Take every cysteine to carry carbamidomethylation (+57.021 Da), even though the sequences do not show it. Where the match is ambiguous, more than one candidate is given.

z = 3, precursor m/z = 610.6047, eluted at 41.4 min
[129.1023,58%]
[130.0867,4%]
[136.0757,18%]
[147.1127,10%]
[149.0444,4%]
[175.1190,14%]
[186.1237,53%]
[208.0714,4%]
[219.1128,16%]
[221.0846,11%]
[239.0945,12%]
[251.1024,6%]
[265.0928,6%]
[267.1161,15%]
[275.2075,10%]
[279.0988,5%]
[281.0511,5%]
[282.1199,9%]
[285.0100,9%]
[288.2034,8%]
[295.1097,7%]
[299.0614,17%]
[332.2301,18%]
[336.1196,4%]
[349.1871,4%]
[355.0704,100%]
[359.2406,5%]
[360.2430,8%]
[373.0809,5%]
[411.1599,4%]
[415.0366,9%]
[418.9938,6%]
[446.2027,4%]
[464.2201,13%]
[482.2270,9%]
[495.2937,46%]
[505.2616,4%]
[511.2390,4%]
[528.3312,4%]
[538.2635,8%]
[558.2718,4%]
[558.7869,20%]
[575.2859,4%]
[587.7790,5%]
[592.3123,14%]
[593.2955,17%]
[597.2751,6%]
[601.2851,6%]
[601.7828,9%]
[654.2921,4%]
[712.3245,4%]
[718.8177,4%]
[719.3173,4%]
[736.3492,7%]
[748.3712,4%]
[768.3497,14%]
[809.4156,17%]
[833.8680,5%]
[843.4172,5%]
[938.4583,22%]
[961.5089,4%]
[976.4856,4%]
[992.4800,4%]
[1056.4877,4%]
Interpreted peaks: y1 175.1190; y4 464.2201; y5 592.3123; y9 1056.4877; y10(2+) 597.2751; y11(2+) 654.2921; y12(2+) 718.8177; y13(2+) 768.3497; y14(2+) 833.8680; b2 295.1097; b12(2+) 719.3173; y5-17 575.2859; y9-64 992.4800; y13-64(2+) 736.3492; a2 267.1161; imm(Y) 136.0757
Possible sequences:
- YMVENHGEDYKAM[Oxidation]AR	very high
PTMs: oxidation on M13 | Chemical formula: C77H116N22O26S2 | Error: +2.7 ppm | Matched intensity: 18% | Bonds covered: 10 of 14 | Protein match: Nucleolar protein 16 (NOP16, Q9Y3C1) | Location: 121-135 | Observed mass: 1828.792 Da | Order not fixed by the main ion series: G7-Y10, M13-A14

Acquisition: Biological source: Homo sapiens. Protein cleavage by trypsin. Spectra were recorded on Q Exactive HF using HCD fragmentation.